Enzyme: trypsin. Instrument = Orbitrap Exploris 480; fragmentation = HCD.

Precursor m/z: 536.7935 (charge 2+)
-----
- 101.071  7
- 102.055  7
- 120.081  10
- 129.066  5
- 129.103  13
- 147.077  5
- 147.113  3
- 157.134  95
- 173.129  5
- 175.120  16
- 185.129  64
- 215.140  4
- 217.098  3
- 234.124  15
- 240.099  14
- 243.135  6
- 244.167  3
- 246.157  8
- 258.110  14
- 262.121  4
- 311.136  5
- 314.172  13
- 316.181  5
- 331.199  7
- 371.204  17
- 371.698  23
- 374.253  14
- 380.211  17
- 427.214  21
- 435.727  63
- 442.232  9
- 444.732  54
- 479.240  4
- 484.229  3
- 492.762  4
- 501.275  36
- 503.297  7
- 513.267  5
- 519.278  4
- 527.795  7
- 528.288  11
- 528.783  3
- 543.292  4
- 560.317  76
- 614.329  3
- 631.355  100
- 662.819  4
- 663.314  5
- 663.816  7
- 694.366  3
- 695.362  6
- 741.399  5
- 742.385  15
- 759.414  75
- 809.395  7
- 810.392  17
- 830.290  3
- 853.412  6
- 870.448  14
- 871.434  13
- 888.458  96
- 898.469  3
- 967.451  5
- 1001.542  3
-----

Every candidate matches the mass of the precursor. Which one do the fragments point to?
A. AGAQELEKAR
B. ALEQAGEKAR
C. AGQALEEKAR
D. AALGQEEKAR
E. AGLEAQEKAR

Candidate B, ALEQAGEKAR.

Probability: 0.99
Peak assignments:
ion	m/z
y1	175.120
y2	246.157
y3	374.253
y4	503.297
y5	560.317
y6	631.355
y6++	316.181
y7	759.414
y7++	380.211
y8	888.458
y8++	444.732
y9	1001.542
y9++	501.275
b2	185.129
b3	314.172
b4	442.232
b5	513.267
b9	898.469
y5-NH3	543.292
y6-NH3	614.329
y7-H2O	741.399
y7-NH3	742.385
y7-H2O++	371.204
y7-NH3++	371.698
y8-H2O	870.448
y8-NH3	871.434
y8-H2O++	435.727
y9-NH3++	492.762
a2	157.134
internal AG	129.066
internal LE-CO	215.140
internal EQ-H2O	240.099
internal LE	243.135
internal EQ	258.110
imm(Q)	101.071
imm(E)	102.055